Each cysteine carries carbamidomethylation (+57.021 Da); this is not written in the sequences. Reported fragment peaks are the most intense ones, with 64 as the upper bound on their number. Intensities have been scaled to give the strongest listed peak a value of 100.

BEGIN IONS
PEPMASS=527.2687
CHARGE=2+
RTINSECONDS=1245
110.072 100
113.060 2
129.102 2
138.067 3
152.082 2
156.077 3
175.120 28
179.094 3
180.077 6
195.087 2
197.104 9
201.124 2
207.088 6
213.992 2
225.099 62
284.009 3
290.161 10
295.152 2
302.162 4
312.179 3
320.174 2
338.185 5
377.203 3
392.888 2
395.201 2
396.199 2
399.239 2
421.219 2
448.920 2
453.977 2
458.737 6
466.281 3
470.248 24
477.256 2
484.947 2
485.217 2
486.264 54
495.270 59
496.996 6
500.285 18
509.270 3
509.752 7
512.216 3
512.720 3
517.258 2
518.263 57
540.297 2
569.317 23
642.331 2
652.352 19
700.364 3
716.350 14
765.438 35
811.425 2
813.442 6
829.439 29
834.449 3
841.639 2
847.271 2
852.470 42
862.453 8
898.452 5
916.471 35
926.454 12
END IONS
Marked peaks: 110.072 Imm-H, 225.099 b2+, 495.270 parent-CH4SO++, 518.263 parent-H2O++, 852.470 y8-CH4SO+, 916.471 y8+, 765.438 y7-CH4SO+, 829.439 y7+, 175.120 y1+, 470.248 y4+, 569.317 y5+, 652.352 y6-CH4SO+, 716.350 y6+, 197.104 a2+, 458.737 y8++, 207.088 b2-H2O+, 898.452 y8-H2O+, 338.185 b3+, 312.179 y2+, 811.425 y7-H2O+, 396.199 y3-NH3+, 421.219 b4-CH4SO+, 320.174 b3-H2O+, 485.217 b4+, 201.124 internal SL, 295.152 y2-NH3+
Likeliest peptide: HSLM[Oxidation]VGTHR
ID confidence: 0.99
Mass error: +4.1 ppm
Intensity explained: 75%
Source protein: Transcription factor 4 (TCF4, P15884)
Location: 447-455
Measured neutral mass: 1052.523 Da
Order not shown by the fragments: G6-T7

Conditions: The sample is from Homo sapiens. The proteins underwent trypsin digestion. These are HCD spectra.